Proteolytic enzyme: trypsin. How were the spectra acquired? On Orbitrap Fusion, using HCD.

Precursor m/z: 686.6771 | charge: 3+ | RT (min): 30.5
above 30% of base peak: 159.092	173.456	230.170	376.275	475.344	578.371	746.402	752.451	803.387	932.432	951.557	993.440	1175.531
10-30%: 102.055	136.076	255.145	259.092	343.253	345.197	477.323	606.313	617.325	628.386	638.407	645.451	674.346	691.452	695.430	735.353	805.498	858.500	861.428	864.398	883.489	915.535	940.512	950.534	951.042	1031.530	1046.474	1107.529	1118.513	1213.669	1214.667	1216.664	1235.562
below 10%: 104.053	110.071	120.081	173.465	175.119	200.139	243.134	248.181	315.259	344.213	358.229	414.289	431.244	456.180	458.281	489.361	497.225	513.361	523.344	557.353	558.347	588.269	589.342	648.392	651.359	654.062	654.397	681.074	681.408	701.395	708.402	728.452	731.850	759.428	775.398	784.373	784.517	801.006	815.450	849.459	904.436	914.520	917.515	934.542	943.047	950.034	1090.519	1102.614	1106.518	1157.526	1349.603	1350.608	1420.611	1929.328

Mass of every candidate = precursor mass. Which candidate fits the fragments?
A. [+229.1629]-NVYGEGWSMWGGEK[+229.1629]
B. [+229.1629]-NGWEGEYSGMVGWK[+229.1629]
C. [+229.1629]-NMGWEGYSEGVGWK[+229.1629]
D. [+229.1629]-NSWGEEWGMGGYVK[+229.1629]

Candidate D, [+229.1629]-NSWGEEWGMGGYVK[+229.1629]. Matched b and y ion counts: 2 for A, 2 for B, 4 for C and 16 for D.

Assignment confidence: firm
Matched peaks:
376.275,y1
752.451,y5
932.432,b6
230.170,tag ion
475.344,y2
159.092,imm(W)
1175.531,b8
803.387,b5
695.430,y4
136.076,imm(Y)
940.512,y7
102.055,imm(E)
638.407,y3
617.325,b3
883.489,y6
1118.513,b7
674.346,b4
104.053,imm(M)
904.436,a6
775.398,a5
431.244,b2
1157.526,b8-H2O
1090.519,a7
1420.611,b11
344.213,b1